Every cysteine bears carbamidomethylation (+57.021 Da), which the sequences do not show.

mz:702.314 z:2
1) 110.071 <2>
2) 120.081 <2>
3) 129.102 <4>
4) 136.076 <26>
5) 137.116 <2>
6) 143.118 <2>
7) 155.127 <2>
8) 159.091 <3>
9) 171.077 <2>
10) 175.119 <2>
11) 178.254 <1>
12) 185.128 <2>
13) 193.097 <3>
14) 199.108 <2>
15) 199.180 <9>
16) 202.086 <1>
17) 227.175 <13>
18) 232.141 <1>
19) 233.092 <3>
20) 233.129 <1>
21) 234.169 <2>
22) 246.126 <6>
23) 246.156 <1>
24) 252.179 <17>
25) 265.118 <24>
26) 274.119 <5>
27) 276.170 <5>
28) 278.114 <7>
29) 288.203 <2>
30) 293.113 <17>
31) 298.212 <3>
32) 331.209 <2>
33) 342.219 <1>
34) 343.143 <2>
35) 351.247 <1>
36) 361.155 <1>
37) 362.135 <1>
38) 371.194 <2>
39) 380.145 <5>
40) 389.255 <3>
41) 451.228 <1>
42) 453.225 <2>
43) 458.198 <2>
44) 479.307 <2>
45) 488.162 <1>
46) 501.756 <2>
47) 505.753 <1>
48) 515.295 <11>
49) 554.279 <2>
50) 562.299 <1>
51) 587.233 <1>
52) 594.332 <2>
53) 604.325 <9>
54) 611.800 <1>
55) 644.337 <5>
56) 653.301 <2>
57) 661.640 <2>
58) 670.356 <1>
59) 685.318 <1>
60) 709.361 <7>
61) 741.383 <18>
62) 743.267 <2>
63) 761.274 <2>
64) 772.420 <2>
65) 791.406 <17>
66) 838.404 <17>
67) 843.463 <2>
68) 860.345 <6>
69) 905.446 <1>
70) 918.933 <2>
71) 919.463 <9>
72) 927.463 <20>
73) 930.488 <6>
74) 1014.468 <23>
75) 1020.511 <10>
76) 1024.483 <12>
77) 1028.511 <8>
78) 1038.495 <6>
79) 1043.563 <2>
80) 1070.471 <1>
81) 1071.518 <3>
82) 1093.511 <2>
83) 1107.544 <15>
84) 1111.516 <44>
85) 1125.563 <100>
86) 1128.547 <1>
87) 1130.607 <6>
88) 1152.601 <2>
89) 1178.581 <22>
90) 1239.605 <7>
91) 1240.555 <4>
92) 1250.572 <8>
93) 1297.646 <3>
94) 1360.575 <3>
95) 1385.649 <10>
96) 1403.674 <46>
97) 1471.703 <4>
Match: YESWEDDQVPK(+8)
Certainty: high, 99%
Modified residues: a heavy SILAC label on K11
Molecular formula: C56[13C]6H86N12[15N]2O23
Calculated monoisotopic mass: 1402.6132 Da
Matched intensity: 28%
Bond coverage: 10 of 10
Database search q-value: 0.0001
Residues the ladder does not order: none
Fragment annotation: 1111.516 = y_9 | 136.076 = Y immonium | 265.118 = a_2 | 838.404 = y_7 | 252.179 = y_2 | 293.113 = b_2 | 1024.483 = y_8 | 709.361 = y_6 | 380.145 = b_3 | 1240.555 = y_10 | 159.091 = W immonium | 155.127 = y_1 | 594.332 = y_5 | 137.116 = y_1-H2O | 234.169 = y_2-H2O | 479.307 = y_4 | 1093.511 = y_9-H2O | 351.247 = y_3 | 488.162 = int. EDDQ | 362.135 = b_3-H2O

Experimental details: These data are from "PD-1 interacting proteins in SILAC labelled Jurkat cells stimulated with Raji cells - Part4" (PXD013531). The sample comes from Homo sapiens. Conditions of this sample: strain: Jurkat T cells with heavy-labelled Raji B cells; material: PD-1-OST affinity-purified complexes from cell lysate; extract: Strep-Tactin affinity purification. Cleavage enzyme: trypsin. The measurements were made on Orbitrap Fusion Lumos. These are deconvoluted peaks, so an ion of higher charge, the precursor included, can appear at its 1+ m/z.